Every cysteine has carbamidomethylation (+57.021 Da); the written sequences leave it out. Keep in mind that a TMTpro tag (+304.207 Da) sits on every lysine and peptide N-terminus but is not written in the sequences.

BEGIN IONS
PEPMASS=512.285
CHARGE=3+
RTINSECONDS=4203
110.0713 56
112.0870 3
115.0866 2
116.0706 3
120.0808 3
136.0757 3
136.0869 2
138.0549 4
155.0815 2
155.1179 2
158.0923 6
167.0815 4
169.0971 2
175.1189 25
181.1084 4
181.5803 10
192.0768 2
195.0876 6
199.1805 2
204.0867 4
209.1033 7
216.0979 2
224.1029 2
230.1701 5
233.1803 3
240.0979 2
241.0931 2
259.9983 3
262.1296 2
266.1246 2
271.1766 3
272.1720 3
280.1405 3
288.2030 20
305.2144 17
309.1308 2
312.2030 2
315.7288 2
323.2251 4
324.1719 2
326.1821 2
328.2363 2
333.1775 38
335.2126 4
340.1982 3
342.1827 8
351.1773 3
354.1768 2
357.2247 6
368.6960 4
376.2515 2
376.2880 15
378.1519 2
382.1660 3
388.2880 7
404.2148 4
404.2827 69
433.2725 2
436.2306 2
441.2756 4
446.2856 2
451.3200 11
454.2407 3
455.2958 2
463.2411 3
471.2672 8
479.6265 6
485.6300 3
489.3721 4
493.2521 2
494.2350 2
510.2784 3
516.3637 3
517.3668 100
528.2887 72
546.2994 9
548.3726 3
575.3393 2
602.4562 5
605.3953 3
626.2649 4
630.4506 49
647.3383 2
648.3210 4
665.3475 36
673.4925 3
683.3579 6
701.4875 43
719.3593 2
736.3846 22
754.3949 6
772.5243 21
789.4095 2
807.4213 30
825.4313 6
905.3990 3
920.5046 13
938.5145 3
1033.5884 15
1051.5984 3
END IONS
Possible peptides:
#1 VLIAAHGNS(+79.97)LR: confident, 99%
Molecular formula: C58[13C]7H113N18[15N]2O20P; Cleavages seen: 8 of 10; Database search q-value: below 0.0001; Neutral mass: 1533.833 Da
Peak annotations: 175.1189: y(1) +R | 288.2030: y(2) +L | 626.2649: y(5) +GNS(+79.97) | 382.1660: y(6)²⁺ +H | 905.3990: y(8) +AA | 404.2827: b(1) +V | 517.3668: b(2) +L | 630.4506: b(3) +I | 701.4875: b(4) +A | 772.5243: b(5) +A | 455.2958: b(6)²⁺ +H | 158.0923: y(1)-NH3 | 271.1766: y(2)-NH3 | 357.2247: y(3)-H3PO4 | 471.2672: y(4)-H3PO4 | 528.2887: y(5)-H3PO4 | 665.3475: y(6)-H3PO4 | 333.1775: y(6)-H3PO4²⁺ | 736.3846: y(7)-H3PO4 | 368.6960: y(7)-H3PO4²⁺ | 807.4213: y(8)-H3PO4 | 404.2148: y(8)-H3PO4²⁺ | 920.5046: y(9)-H3PO4 | 1033.5884: y(10)-H3PO4 | 446.2856: b(6)-H2O²⁺ | 575.3393: b(9)-H3PO4²⁺ | 376.2880: a(1) | 489.3721: a(2) | 602.4562: a(3) | 673.4925: a(4) | 479.6265: prec-H3PO4³⁺ | 181.1084: AH-CO internal | 195.0876: HG internal | 209.1033: AH internal | 266.1246: AHG internal | 280.1405: AAH internal | 309.1308: HGN internal | 110.0713: H immonium | 112.0870: R-NH3 immonium | 305.2144: intact tag

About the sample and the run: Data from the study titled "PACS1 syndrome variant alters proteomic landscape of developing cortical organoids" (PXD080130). The sample was obtained from Homo sapiens. The protease used was trypsin. Recorded with HCD fragmentation (instrument: Orbitrap Fusion Lumos).